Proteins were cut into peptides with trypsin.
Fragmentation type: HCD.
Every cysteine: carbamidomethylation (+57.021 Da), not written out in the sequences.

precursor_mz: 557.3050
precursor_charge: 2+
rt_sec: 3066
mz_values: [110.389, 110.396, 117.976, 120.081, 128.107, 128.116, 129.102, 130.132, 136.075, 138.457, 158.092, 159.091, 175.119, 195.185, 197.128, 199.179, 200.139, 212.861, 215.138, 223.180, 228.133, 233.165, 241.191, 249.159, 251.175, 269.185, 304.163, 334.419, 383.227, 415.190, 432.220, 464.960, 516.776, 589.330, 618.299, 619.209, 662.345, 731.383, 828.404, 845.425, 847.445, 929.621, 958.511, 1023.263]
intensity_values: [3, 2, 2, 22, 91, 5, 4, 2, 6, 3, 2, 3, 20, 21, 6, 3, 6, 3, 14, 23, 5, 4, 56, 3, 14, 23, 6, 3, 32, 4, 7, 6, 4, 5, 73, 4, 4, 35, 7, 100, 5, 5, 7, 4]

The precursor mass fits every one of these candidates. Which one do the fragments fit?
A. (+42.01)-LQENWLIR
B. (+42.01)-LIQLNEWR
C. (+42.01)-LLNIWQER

Answer: C
Tally of matched b and y ions: 2 for A, 4 for B and 9 for C.

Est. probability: 0.99
Identified fragments:
845.425  y6+
128.107  a1+
618.299  y4+
241.191  a2+
731.383  y5+
383.227  b3+
269.185  b2+
175.119  y1+
251.175  b2-H2O+
828.404  y6-NH3+
958.511  y7+
432.220  y3+
304.163  y2+
200.139  int LN-CO
228.133  int LN
415.190  y3-NH3+
159.091  Imm-W
158.092  y1-NH3+